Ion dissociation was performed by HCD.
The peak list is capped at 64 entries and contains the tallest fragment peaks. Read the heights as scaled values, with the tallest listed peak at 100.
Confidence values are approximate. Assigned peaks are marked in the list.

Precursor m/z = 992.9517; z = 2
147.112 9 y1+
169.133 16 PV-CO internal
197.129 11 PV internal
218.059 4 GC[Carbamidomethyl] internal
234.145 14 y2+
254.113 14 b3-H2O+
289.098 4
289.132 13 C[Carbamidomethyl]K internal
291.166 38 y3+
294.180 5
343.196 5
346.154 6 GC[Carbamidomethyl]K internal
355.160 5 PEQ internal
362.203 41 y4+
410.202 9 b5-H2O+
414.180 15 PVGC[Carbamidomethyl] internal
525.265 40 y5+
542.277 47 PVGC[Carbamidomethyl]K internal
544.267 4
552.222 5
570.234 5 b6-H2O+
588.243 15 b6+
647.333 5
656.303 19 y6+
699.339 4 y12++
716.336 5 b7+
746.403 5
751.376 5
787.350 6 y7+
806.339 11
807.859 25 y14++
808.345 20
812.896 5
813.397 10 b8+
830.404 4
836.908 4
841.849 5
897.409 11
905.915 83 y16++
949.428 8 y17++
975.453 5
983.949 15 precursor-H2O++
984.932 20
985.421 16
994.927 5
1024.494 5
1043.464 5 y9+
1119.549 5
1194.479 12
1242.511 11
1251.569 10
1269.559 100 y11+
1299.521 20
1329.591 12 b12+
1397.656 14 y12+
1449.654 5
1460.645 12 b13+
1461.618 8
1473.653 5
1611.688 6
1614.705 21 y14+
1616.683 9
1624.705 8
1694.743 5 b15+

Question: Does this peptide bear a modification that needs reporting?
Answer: Yes. Present: carbamidomethylation on C6.

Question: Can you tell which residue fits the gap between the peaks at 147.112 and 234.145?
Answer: The gap equals 87.033 and corresponds to serine (S), which has a residue mass of 87.032.

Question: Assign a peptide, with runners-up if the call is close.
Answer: SSPVGC[Carbamidomethyl]KPEQQMMYAGSK 0.99

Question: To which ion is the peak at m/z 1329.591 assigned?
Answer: Assignment for m/z 1329.591: b12+, i.e. the first 12 residues (SSPVGCKPEQQM), charge 1+.

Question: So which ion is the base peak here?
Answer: The ion observed at m/z 1269.559 is y11+. It represents the last 11 residues (PEQQMMYAGSK), charge 1+.